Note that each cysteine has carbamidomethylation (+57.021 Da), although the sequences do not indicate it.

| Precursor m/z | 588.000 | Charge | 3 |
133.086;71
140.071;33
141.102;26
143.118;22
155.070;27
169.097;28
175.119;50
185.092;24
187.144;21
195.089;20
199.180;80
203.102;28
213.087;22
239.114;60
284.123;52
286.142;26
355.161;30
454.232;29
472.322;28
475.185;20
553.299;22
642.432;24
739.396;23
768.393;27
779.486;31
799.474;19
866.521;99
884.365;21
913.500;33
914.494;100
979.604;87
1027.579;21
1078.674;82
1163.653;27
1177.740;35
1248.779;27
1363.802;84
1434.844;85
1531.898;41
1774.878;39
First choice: ETPADAVVISHQLLLR
Reliability: 99%
PTMs: none
Share of listed intensity explained: 56%
Backbone bonds with an ion: 11 of 15
Observed mass: 1760.978 Da
Order taken from the database: E1-T2, Q12-L15
Interpreted peaks:
| m/z | ion |
|---|---|
| 175.119 | y1 |
| 642.432 | y5 |
| 779.486 | y6 |
| 866.521 | y7 |
| 979.604 | y8 |
| 1078.674 | y9 |
| 1177.740 | y10 |
| 1248.779 | y11 |
| 1363.802 | y12 |
| 1434.844 | y13 |
| 1531.898 | y14 |
| 213.087 | b2-H2O |
| 203.102 | a2 |
| 141.102 | PA-CO internal |
| 169.097 | PA internal |
| 284.123 | PAD internal |
| 286.142 | DAV internal |
| 355.161 | PADA internal |
| 454.232 | PADAV internal |
| 553.299 | PADAVV internal |

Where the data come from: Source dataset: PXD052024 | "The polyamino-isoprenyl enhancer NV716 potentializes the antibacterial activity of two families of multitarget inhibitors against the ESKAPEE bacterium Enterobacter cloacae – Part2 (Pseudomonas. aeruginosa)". Sample from Pseudomonas aeruginosa BWHPSA046. Cleaved with trypsin. The measurements were made on Q Exactive Plus. Fragments with a clear isotope pattern were recalculated as singly charged ions.